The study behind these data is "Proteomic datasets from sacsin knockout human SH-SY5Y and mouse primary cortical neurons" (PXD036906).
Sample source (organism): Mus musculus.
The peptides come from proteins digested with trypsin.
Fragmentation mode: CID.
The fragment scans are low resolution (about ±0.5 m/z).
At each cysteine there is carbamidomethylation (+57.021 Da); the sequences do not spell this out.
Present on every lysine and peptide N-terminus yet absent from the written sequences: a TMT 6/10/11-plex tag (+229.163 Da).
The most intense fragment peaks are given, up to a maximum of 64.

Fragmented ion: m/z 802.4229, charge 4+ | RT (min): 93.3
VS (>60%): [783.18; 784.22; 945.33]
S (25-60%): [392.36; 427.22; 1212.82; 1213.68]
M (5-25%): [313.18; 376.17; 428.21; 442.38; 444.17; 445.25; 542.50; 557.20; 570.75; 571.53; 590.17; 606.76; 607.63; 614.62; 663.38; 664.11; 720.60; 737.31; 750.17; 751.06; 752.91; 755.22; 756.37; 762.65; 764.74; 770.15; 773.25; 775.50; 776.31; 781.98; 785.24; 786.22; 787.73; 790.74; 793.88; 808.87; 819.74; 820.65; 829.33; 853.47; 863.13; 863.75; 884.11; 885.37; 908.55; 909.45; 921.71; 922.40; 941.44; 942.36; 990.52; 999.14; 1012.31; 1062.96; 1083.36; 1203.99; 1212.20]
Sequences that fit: {"LVEAIEQAELDSECYSKPELPATR": "confident"}
Modifications: only the fixed ones
Formula: C134[13C]8H230N32[15N]2O47S
Calculated mass: 3205.6582 Da
Explained intensity: 32%
Bond coverage: 11 of 23
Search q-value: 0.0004
Protein: Phosphatidylinositol 3-kinase regulatory subunit beta (Pik3r2, O08908)
Location: 131-154
Taxon: Mus musculus
Measured neutral mass: 3205.662 Da
Fragment assignments: y4 444.17, y5 557.20, y7 783.18, y7++ 392.36, y8++ 570.75, y14++ 941.44, y22+++ 922.40, b5 755.22, b7 1012.31, b8 1083.36, b12++ 764.74, b15++ 990.52, b17++ 1212.82, b5-H2O 737.31, b13-H2O++ 819.74, y13++ or b6 884.11